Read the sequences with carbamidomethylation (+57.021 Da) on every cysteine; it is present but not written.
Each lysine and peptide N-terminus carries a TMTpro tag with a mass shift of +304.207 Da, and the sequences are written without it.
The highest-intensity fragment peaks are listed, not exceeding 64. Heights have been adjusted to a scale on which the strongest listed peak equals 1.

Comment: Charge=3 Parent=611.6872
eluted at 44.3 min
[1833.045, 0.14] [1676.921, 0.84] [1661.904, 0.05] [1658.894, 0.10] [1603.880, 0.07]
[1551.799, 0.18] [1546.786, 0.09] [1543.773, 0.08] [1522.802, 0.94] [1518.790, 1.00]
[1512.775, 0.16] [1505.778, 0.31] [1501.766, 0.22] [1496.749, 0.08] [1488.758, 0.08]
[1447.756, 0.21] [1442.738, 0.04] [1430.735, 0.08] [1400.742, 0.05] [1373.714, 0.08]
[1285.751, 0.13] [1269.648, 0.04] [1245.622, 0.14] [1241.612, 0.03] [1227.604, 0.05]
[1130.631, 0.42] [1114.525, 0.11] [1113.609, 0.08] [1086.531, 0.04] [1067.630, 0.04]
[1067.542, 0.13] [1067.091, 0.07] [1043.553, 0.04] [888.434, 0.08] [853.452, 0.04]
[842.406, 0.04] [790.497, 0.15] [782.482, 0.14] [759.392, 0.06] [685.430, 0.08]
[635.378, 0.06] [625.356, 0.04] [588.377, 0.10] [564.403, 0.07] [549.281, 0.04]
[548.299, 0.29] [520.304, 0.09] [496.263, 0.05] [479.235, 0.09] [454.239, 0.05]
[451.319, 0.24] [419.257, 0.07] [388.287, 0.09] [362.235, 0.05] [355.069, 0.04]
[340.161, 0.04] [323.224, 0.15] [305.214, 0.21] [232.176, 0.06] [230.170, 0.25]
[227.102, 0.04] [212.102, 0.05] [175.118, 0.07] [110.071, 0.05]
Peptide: GGEPNQRPELK [0.90]
Modified residues: only the fixed ones
Molecular formula: C67[13C]14H135N19[15N]4O24
Precursor mass error: -0.2 ppm
Cleavages seen: 7 of 10
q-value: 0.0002
Neutral mass: 1832.040 Da
Assignments:
m/z 305.214: intact tag
m/z 362.235: b1
m/z 419.257: b2
m/z 451.319: y1
m/z 520.304: a3
m/z 548.299: b3
m/z 564.403: y2
m/z 759.392: b5
m/z 790.497: y4
m/z 1043.553: b7
m/z 1269.648: b9
m/z 1285.751: y8
m/z 1833.045: precursor

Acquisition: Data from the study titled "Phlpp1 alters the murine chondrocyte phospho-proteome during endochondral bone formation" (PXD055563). The sample is from Mus musculus. Sample conditions: material: chondrocytes; extract: total protein (unenriched); fraction: 12. The proteins were cleaved with trypsin. Data acquired on Orbitrap Fusion Lumos.